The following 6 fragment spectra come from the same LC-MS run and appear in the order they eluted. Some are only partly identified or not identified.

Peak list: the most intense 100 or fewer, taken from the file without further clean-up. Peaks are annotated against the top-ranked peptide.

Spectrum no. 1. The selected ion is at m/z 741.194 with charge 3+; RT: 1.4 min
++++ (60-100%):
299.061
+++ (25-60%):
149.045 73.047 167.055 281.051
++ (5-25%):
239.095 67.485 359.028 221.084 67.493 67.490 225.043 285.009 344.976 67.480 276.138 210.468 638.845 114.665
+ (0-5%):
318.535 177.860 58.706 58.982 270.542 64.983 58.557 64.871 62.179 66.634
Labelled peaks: nothing assigned
Top hit: unknown

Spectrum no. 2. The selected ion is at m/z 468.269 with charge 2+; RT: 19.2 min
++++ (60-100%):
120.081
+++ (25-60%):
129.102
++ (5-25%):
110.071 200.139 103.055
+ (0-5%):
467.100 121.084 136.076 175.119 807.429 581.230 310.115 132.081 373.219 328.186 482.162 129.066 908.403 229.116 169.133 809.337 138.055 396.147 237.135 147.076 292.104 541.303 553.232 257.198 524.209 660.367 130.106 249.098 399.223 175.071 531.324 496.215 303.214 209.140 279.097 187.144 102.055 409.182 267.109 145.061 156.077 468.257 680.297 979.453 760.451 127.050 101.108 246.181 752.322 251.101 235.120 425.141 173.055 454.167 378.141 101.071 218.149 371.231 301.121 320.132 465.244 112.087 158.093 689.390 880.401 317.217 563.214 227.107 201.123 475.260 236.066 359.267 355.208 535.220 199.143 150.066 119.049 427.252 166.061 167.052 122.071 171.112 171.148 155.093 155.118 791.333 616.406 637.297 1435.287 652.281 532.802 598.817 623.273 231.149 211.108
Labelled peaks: Imm-F = 120.081, Imm-F M+1 = 121.084, y1 = 175.119, y7 = 807.429, y6 = 660.367, y5 = 531.324, Imm-E = 102.055, a1 = 101.108, Imm-R-NH3 = 112.087, y1-NH3 = 158.093
Top hit: KFEATLAR (70%)

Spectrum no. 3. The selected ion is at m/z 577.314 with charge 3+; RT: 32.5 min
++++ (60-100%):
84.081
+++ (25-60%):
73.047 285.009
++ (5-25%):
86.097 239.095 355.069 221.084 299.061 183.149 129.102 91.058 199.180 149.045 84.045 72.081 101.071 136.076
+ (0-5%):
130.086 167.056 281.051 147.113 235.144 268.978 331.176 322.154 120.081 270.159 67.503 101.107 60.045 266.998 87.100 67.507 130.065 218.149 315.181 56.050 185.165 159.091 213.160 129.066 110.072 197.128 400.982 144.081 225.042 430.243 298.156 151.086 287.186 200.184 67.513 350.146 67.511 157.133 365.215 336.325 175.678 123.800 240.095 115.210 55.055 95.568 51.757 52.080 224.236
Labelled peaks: nothing assigned
Top hit: not identified

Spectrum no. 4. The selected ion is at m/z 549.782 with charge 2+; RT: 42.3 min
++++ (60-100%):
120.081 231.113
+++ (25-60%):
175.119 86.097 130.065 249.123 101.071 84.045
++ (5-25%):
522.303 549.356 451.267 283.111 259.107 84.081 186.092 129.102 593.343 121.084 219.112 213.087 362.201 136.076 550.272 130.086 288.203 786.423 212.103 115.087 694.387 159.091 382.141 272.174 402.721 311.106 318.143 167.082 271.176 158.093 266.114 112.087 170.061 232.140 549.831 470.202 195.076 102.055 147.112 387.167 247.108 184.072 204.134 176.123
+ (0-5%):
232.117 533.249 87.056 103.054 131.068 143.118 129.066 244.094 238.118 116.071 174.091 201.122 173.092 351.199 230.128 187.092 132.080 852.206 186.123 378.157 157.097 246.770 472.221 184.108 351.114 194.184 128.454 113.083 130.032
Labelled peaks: Imm-F = 120.081, y1 = 175.119, Imm-L/I = 86.097, a2 = 249.123, Imm-Q = 101.071, Imm-E-H2O = 84.045, y4 = 522.303, y3 = 451.267, b2-H2O = 259.107, y5 = 593.343, Imm-F M+1 = 121.084, Imm-Y = 136.076, y2 = 288.203, y6 = 694.387, y7-H2O²⁺ = 402.721, y2-NH3 = 271.176, y1-NH3 = 158.093, Imm-R-NH3 = 112.087, a1 = 102.055, b3-H2O = 387.167, y1 M+1 = 176.123, TA internal = 173.092
Top hit: EFQTAAYIR (95%)
Chemical formula: C50H75N13O15
Residues whose order the peaks leave open: E1-Q3

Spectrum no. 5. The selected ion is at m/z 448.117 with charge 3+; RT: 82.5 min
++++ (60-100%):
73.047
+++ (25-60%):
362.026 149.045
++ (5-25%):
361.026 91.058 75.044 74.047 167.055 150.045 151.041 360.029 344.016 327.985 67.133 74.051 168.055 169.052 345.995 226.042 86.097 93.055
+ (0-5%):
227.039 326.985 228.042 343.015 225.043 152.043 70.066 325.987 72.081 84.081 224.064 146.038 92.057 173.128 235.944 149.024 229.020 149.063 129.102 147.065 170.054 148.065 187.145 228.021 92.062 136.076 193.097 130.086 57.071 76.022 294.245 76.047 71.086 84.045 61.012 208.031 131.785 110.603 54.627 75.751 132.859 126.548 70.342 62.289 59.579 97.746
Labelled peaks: nothing assigned
Top hit: unassigned

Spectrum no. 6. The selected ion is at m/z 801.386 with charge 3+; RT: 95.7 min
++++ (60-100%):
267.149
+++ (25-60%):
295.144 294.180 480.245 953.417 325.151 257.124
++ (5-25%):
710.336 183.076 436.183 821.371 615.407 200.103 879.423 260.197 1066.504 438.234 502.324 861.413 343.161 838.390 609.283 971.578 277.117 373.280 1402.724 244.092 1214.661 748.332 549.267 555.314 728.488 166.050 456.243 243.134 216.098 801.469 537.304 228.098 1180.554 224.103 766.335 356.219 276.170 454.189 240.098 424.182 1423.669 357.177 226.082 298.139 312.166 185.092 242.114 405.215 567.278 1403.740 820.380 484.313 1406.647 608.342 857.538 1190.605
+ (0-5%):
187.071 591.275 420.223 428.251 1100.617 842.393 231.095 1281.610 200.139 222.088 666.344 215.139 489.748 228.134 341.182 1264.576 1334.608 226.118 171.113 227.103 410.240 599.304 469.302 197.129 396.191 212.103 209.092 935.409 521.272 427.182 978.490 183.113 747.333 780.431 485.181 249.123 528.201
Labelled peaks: a2 = 267.149, b2 = 295.144, y2 = 294.180, y4 = 480.245, y8 = 953.417, y6 = 710.336, y7-NH3 = 821.371, b8 = 879.423, y9 = 1066.504, b8-H2O = 861.413, NLD internal = 343.161, y7 = 838.390, y5 = 609.283, FE internal = 277.117, DQ internal = 244.092, b7-H2O = 748.332, PSGTIV internal = 555.314, PSGTI internal = 456.243, TN internal = 216.098, y10 = 1180.554, PSG-H2O internal = 224.103, b7 = 766.335, y2-H2O = 276.170, b3 = 424.182, y13 = 1423.669, LDQ internal = 357.177, PS internal = 185.092, PSG internal = 242.114, y3-H2O = 405.215, y7-H2O = 820.380, y13-NH3 = 1406.647, EG internal = 187.071, y5-H2O = 591.275, TE internal = 231.095, y11 = 1281.610, NL-CO internal = 200.139, TI internal = 215.139, NL internal = 228.134, y11-NH3 = 1264.576, y12-H2O = 1334.608, VA internal = 171.113, EP internal = 227.103, TI-H2O internal = 197.129, a3 = 396.191, EP-H2O internal = 209.092, y8-H2O = 935.409, b9 = 978.490, FE-CO internal = 249.123
Top hit: FFEPSGTIVAATNLDQTEGEFK at M+1 (90%)
Chemical formula: C108H161N25O37
Residues whose order the peaks leave open: P4-T7, G19-E20, F21-K22
Probably mixed in: AQGMNENEILEILK/2 at m/z 801.41, with b2 = 200.103, b3 = 257.124, y2 = 260.197, y3 = 373.280, y4 = 502.324, y5 = 615.407, y6 = 728.488, y7 = 857.538, y8 = 971.578, y9 = 1100.617, y10 = 1214.661, y12 = 1402.724

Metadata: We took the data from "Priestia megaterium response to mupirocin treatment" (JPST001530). The origin of the sample is Priestia megaterium NBRC 15308 = ATCC 14581. Proteomic analysis of Priestia megaterium cells on a Q Exactive mass spectrometer. Conditions of this sample: strain: NBRC 15308 (ATCC 14581). Proteolysis was carried out with trypsin. MS used: Q Exactive.